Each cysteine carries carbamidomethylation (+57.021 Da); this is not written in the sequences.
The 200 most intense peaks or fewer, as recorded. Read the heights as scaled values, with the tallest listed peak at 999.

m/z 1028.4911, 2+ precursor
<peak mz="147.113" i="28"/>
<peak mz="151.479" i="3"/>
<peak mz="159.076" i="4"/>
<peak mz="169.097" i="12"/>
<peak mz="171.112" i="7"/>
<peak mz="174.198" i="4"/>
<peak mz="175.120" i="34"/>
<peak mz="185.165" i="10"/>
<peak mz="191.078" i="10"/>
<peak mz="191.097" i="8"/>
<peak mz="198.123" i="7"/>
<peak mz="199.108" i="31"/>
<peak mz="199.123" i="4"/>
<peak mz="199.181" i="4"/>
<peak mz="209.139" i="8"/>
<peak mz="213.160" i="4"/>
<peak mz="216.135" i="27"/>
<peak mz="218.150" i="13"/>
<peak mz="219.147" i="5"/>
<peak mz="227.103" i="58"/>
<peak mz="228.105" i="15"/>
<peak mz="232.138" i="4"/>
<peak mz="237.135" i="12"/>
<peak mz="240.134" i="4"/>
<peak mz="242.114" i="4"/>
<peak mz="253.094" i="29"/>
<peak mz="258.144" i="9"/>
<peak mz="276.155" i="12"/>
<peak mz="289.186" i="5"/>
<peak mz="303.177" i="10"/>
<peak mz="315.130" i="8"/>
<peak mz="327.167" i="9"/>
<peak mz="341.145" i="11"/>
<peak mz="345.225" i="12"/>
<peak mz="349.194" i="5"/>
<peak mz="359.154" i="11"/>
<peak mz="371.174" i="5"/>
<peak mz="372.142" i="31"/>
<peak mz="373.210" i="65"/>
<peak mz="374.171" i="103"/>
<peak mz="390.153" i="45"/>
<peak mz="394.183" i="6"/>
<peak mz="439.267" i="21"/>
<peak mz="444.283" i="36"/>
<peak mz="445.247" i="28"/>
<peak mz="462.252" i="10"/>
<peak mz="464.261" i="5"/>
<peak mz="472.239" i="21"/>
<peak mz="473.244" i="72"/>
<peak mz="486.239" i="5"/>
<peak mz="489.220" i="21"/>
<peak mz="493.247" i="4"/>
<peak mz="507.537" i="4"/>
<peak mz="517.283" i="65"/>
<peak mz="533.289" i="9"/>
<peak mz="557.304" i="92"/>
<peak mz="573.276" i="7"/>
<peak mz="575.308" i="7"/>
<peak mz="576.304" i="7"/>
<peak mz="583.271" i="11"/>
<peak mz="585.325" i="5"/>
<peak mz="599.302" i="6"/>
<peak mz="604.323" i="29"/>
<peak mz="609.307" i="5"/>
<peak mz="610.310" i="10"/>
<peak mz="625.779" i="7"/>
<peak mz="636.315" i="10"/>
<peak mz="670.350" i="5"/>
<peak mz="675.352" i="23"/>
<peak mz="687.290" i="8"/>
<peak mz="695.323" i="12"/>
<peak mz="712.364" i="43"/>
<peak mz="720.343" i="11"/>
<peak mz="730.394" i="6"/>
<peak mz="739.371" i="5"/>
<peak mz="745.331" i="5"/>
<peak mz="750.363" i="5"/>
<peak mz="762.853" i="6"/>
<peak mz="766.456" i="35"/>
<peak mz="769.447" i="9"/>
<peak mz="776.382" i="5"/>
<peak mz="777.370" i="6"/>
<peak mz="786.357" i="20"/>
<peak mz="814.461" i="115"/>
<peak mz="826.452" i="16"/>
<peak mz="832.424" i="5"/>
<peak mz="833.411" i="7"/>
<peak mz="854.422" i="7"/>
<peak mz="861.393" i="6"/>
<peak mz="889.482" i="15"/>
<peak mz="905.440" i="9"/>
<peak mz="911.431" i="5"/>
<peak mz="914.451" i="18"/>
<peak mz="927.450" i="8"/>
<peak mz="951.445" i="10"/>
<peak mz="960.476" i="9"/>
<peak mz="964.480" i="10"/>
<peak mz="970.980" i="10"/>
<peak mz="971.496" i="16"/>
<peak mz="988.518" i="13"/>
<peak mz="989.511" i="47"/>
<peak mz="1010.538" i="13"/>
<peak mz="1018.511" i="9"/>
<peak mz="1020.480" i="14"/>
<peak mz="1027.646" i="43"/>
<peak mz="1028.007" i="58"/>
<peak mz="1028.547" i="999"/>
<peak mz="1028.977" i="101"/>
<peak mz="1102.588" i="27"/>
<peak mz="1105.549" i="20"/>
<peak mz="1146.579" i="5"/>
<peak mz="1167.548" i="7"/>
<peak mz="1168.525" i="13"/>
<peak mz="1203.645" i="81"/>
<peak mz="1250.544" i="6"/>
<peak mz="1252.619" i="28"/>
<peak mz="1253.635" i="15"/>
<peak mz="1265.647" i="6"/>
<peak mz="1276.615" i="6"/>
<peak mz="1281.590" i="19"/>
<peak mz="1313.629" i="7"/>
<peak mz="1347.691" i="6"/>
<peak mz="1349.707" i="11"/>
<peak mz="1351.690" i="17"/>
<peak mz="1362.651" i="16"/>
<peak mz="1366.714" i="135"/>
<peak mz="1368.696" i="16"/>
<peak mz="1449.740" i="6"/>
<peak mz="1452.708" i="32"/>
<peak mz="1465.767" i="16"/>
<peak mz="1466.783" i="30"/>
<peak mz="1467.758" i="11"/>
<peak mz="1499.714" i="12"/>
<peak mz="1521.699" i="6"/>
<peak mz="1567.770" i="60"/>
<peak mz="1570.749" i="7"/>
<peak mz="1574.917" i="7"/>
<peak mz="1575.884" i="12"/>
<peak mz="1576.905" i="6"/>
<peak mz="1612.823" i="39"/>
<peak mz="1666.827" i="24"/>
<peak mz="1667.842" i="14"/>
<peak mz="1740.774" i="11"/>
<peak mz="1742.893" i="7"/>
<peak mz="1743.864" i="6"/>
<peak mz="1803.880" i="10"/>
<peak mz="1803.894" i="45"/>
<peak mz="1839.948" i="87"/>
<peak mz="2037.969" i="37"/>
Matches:
#1 DHHVDTVFSETLASPAMAK, 99%
Modifications: none
Theoretical neutral mass: 2054.9731 Da
Precursor error: -2.7 ppm
Matched intensity: 18%
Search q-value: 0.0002
Taxon: Streptomyces rimosus
Assignments: 147.113 y(1); 218.150 y(2); 349.194 y(3); 517.283 y(5); 604.323 y(6); 675.352 y(7); 889.482 y(9); 445.247 y(9)^2+; 1018.511 y(10); 1105.549 y(11); 1252.619 y(12); 1351.690 y(13); 1567.770 y(15); 1666.827 y(16); 1803.894 y(17); 970.980 y(18)^2+; 253.094 b(2); 390.153 b(3); 489.220 b(4); 951.445 b(8); 372.142 b(3)-H2O; 687.290 b(6)-H2O; 786.357 b(7)-H2O; 1250.544 b(11)-H2O; 625.779 b(11)-H2O^2+; 1521.699 b(14)-H2O; 327.167 internal ASPA; 371.174 internal PAMA; 373.210 internal TLAS; 1667.842 y(16) iso1

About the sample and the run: Organism(s): Streptomyces rimosus subsp. rimosus. Digestion of the proteins employed trypsin. MS used: Q Exactive HF. Fragments with a clear isotope pattern were recalculated as singly charged ions.